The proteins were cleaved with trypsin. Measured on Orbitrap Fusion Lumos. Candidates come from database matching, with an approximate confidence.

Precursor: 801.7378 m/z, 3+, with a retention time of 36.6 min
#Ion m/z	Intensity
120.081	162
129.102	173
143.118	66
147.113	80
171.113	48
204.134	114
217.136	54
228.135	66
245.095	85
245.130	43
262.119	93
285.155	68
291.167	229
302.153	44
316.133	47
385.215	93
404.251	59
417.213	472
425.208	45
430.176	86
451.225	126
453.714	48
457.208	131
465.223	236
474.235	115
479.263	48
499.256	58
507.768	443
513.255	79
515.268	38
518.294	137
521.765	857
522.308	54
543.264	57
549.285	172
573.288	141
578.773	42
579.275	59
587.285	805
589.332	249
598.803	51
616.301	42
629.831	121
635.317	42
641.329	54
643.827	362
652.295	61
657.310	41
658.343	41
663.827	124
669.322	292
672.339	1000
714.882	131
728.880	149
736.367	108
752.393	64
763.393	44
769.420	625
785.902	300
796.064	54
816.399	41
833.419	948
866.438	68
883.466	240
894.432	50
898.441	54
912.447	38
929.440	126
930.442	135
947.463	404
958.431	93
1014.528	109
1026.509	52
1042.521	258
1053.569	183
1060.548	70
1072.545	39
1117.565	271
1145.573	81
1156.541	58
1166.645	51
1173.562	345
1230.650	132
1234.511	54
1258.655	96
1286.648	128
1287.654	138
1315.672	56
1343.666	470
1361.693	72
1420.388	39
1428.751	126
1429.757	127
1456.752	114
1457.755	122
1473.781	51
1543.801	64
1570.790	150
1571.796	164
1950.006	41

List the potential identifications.
1. FNNHRPYLMLGINPM[Oxidation]ANLSGK | 99%

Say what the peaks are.
120.081  Imm-F
129.102  y1-H2O+
143.118  internal LG-CO
147.113  y1+
171.113  internal LG
204.134  y2+
217.136  internal LM-CO
228.135  internal IN
245.095  b2-NH3+
245.130  internal LM
262.119  b2+
285.155  internal GIN
291.167  y3+
302.153  internal MLG
316.133  internal PM[Oxidation]A
385.215  y8-CH4SO++
404.251  y4+
417.213  y8++
430.176  internal NPM[Oxidation]A
465.223  b7++
474.235  y9++
513.255  b8-NH3++
518.294  y5+
521.765  b8++
543.264  internal PM[Oxidation]ANL
578.773  b9-NH3++
579.275  b9-NH3++ isotope
587.285  b9++
589.332  y6+
635.317  b10-NH3++
641.329  a5+
643.827  b10++
652.295  b5-NH3+
663.827  b11-NH3++
669.322  b5+
672.339  b11++
728.880  b12++
736.367  y7+
769.420  y8-CH4SO+
785.902  b13++
796.064  precursor-NH3+++
816.399  y8-NH3+
833.419  y8+
883.466  y9-CH4SO+
929.440  b7+
930.442  y9-NH3+
947.463  y9+
1014.528  y18++
1042.521  b8+
1053.569  y11-CH4SO+
1060.548  y10+
1117.565  y11+
1145.573  a9+
1156.541  b9-NH3+
1173.562  b9+
1230.650  y12+
1258.655  a10+
1286.648  b10+
1287.654  b10+ isotope
1315.672  a11+
1343.666  b11+
1361.693  y13+
1428.751  a12+
1429.757  a12+ isotope
1456.752  b12+
1457.755  y14-NH3+
1570.790  b13+
1571.796  b13+ isotope

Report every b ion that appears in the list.
b2, b5, b7, b8, b9, b10, b11, b12 and b13.

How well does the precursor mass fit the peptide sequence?
The theoretical m/z is 801.7402, which gives an error of -3.0 ppm.

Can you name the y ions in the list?
y1, y2, y3, y4, y5, y6, y7, y8, y9, y10, y11, y12, y13 and y18.